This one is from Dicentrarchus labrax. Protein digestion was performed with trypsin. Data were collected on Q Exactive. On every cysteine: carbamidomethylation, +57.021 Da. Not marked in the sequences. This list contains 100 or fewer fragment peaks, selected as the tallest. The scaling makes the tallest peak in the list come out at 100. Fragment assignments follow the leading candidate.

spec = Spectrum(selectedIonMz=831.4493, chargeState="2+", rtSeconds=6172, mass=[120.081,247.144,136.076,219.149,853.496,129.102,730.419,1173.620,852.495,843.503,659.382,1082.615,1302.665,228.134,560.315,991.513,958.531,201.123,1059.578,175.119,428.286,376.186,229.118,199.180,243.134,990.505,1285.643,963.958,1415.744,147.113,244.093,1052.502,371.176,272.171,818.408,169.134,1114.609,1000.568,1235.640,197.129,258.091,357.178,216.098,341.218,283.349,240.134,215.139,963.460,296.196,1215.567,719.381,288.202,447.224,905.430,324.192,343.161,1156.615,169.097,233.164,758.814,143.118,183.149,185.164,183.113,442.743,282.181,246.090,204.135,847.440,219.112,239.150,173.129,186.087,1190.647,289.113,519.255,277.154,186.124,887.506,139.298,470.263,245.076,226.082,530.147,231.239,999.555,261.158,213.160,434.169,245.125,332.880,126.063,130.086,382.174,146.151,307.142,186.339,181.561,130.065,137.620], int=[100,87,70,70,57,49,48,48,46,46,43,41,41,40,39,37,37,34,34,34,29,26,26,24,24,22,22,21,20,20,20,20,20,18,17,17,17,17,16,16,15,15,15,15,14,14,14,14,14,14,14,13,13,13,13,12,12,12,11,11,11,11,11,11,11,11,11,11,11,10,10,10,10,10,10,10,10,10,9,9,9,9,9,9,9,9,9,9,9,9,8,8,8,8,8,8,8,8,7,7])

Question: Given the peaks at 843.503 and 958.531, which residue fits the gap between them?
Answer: The spacing of 115.028 matches aspartate (D), whose residue mass is 115.027.

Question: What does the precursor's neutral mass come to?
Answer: By the relation M = (m/z − 1.00728) × 2, M is 1660.884 Da.

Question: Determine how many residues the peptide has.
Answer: Its length is 15 residues.

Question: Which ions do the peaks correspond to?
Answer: y1+ +R = 175.12, y2+ +I = 288.20, y5+ +ANS = 560.32, y6+ +V = 659.38, y7+ +A = 730.42, y8+ +L = 843.50, y9+ +D = 958.53, y10+ +T = 1059.58, y12+ +EN = 1302.67, y13+ +I = 1415.74, b2+ +FV = 247.14, b11+ = 1173.62, y12-NH3+ = 1285.64, a2+ = 219.15, int IEN = 357.18, Imm-F = 120.08

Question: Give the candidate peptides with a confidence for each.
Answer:
* FVIENTDLAVANSIR: almost certain
Further peaks fit a co-eluting peptide: DIFAYFSGDKDAQGK, charge 2, m/z 831.39; its peaks: y1+ = 147.11, y2+ = 204.14, b2+ = 229.12, b3+ = 376.19, b4+ = 447.22, y9+ = 905.43, y10+ = 1052.50, y11+ = 1215.57